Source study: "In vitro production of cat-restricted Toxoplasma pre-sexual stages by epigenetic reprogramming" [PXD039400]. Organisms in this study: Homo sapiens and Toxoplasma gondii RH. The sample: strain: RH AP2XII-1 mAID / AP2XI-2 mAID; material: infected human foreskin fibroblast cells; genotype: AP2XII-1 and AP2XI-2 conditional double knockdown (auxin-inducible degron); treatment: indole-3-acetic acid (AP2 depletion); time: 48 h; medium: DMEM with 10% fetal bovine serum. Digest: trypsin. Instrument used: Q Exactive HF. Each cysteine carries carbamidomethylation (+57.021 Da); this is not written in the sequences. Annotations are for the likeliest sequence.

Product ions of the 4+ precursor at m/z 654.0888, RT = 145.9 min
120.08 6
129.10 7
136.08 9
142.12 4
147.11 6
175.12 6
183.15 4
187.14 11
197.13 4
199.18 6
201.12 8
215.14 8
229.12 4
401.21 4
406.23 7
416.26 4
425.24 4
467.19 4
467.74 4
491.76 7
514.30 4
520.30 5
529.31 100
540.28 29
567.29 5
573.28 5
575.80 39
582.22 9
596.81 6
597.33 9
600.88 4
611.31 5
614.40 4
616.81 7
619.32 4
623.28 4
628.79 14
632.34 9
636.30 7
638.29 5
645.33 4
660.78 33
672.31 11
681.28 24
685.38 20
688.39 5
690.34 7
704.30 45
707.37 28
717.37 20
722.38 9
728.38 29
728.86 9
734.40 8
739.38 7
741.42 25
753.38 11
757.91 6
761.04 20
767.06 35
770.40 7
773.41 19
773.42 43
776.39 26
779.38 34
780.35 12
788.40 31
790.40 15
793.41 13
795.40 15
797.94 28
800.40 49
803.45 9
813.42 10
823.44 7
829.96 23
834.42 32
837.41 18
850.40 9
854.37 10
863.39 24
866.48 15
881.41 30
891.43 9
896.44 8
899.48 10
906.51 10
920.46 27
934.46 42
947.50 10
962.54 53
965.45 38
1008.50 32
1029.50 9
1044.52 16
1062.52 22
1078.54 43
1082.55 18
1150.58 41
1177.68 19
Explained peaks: 129.10 is y1-H2O, 147.11 is y1, 187.14 is a2, 197.13 is b2-H2O, 215.14 is b2, 406.23 is y4, 520.30 is y10-H2O^2, 529.31 is y10^2, 728.38 is y20^3, 741.42 is y14-CH4SO^2, 770.40 is y8-H2O, 773.42 is y14^2, 800.40 is y22^3, 829.96 is y15^2
Top candidate: LTTDGTDNHLLLM(ox)DLRPDGITGTK
Reliability: probable
Close rivals: none
Modified residues: oxidation on M13 | Formula: C110H185N31O40S | Precursor error: +5.5 ppm | Share of listed intensity explained: 20% | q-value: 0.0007 | Order taken from the database: L1-T2, T3-D4, G5-H9, L11-D14, L15-I20, T21-T23
Looks chimeric with: DHDVDVVTLGQYLRPTK (3+, m/z 652.68): 467.19 is b4, 582.22 is b5, 614.40 is y5, 962.54 is y8